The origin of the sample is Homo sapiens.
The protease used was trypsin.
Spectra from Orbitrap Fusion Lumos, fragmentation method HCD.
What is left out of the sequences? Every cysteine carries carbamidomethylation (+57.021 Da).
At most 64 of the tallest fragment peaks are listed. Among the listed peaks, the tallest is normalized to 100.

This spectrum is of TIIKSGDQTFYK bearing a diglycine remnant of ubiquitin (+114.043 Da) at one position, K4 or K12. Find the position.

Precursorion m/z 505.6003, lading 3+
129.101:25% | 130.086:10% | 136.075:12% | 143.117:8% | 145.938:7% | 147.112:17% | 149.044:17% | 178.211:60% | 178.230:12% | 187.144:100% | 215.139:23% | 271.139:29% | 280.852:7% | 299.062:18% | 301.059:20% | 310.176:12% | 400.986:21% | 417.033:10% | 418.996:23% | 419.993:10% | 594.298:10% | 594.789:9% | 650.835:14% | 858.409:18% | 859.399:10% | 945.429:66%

Supporting ion data: y(1) at 147.112, y(7) at 858.409 and y(8) at 945.429. Fit: K4, not K12. The answer is K4, corresponding to TIIK[+114.0429]SGDQTFYK.

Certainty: secure
Assignments:
y(1)-18	129.101
y(1)-17	130.086
imm. Y	136.075
y(1)	147.112
a(2)	187.144
b(2)	215.139
y(4)-17^2+	271.139
y(2)	310.176
y(9)^2+	594.298
b(10)-17^2+	594.789
y(10)^2+	650.835
y(7)	858.409
y(8)	945.429